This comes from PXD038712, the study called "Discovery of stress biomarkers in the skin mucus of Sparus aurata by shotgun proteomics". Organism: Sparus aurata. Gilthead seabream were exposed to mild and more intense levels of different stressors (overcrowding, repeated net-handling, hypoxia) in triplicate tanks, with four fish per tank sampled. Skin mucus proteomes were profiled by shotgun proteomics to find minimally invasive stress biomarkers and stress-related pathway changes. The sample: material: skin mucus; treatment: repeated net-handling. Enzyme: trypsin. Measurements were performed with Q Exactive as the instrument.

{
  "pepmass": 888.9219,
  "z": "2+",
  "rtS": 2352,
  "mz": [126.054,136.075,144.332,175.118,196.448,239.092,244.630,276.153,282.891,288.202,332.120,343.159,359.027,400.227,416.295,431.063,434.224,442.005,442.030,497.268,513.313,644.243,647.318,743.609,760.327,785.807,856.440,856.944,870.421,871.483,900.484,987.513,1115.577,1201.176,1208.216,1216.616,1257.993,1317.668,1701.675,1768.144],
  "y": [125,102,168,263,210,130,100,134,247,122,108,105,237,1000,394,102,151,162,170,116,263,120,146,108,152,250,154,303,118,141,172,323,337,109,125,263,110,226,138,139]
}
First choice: DENTTTQSSNSVLPQR (confidence 99%)
Theoretical neutral mass: 1775.8286 Da
Precursor mass error: +0.4 ppm
Matched intensity: 38%
Species: Sparus aurata
Stretches of unproven order: D1-T4, S9-V12, P14-Q15
Ion assignments: [(175.118, "y1"), (400.227, "y3"), (513.313, "y4"), (900.484, "y8"), (987.513, "y9"), (1115.577, "y10"), (1216.616, "y11"), (1317.668, "y12"), (644.243, "b6-H2O")]